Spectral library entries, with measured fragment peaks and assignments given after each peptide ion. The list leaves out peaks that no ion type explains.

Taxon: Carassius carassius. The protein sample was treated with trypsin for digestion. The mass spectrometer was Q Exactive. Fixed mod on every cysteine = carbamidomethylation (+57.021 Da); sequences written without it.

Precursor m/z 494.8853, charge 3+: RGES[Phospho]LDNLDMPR
175.119	80 [y1]
214.129	33 [b2]
255.145	85 [y2-NH3]
272.172	268 [y2]
320.657	72 [b6-H3PO4(2+)]
343.172	47 [b3]
403.212	742 [y3]
412.194	83 [b4-H3PO4]
483.207	51 [b8(2+)]
518.239	999 [y4]
525.280	369 [b5-H3PO4]
631.320	278 [y5]
640.305	466 [b6-H3PO4]
745.366	108 [y6]
754.344	470 [b7-H3PO4]
852.325	431 [b7]
Probability: 99%

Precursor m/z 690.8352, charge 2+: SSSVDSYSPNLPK
157.061	27 [b2-H2O]
159.113	102 [int(SV-CO)]
175.072	33 [b2]
187.107	31 [int(SV)]
212.103	29 [int(PN)]
226.154	26 [y2-H2O]
244.093	287 [b3-H2O]
244.165	235 [y2]
262.103	29 [b3]
302.135	37 [int(SVD)]
325.187	40 [int(PNL)]
343.161	91 [b4-H2O]
357.248	27 [y3]
412.221	34 [int(SPNL)]
453.158	30 [int(DSYS)]
476.199	31 [b5]
568.346	245 [y5]
655.378	276 [y6]
818.439	185 [y7]
905.470	331 [y8]
1020.495	999 [y9]
1119.559	65 [y10]
Probability: 99%

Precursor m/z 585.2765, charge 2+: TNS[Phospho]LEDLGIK
198.088	33 [b2-H2O]
199.071	74 [b2-NH3]
216.098	252 [b2]
260.197	53 [y2]
285.120	74 [b3-H3PO4]
317.219	210 [y3]
383.096	60 [b3]
430.302	453 [y4]
536.290	58 [precursor-H3PO4(2+)]
545.329	223 [y5]
656.362	80 [y6-H2O]
674.370	674 [y6]
787.454	299 [y7]
856.473	999 [y8-H3PO4]
954.451	226 [y8]
970.512	696 [y9-H3PO4]
Probability: 99%